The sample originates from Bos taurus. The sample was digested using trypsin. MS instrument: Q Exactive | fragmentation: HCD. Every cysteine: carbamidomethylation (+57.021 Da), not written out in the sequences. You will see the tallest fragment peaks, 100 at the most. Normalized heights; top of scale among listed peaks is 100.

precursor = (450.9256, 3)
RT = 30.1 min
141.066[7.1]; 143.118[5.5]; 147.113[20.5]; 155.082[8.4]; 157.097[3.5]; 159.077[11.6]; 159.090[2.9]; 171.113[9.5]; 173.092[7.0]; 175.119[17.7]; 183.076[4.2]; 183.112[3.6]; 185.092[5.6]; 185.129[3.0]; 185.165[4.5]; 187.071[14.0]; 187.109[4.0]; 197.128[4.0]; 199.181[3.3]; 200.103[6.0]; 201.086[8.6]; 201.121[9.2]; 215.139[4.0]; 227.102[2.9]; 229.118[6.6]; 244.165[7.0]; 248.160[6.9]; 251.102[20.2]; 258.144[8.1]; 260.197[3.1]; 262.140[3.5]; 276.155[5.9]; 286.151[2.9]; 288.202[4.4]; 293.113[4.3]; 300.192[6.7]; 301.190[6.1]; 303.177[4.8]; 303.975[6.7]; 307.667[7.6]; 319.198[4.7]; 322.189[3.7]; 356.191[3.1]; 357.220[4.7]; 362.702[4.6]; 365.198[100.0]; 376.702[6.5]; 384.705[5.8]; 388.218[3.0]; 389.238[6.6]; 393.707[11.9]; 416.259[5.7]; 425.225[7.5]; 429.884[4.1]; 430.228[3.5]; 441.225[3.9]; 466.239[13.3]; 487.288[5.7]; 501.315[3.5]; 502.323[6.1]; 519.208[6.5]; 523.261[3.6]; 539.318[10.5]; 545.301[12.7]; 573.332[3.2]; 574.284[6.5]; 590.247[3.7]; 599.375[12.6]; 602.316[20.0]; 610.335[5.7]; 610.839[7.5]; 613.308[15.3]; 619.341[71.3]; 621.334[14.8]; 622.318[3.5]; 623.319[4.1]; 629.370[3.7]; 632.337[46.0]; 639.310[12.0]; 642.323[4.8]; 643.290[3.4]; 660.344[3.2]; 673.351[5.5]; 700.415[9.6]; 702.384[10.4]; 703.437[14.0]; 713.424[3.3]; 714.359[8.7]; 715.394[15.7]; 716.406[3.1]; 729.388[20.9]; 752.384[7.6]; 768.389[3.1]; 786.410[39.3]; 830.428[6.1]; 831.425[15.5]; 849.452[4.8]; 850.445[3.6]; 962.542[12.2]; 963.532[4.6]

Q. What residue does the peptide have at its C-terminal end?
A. K (lysine).

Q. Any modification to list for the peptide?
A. Modifications to report: none.

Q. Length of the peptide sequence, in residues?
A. It contains 11 residues.

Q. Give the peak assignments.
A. 147.11 = y1 +K | 276.16 = y2 +E | 389.24 = y3 +L | 502.32 = y4 +L | 619.34 = y10++ | 702.38 = b6 | 849.45 = b7 +F | 425.23 = b7++ | 962.54 = b8 +L | 258.14 = y2-H2O | 610.34 = y10-H2O++ | 610.84 = y10-NH3++ | 831.43 = b7-H2O

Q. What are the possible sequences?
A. IHTGRHFLLEK (90%); or ITHGRHFLLEK (10%)

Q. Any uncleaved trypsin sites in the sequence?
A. Cleavage did not occur after R5; the total is 1.

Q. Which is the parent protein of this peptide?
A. Zinc finger protein 566 (ZNF566, A0AAA9STF4), residues 361 to 371.

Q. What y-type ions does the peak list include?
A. y1, y2, y3, y4 and y10.

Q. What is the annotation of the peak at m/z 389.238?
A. The annotation at m/z 389.238 is y3, which stands for the last 3 residues (LEK), charge 1+.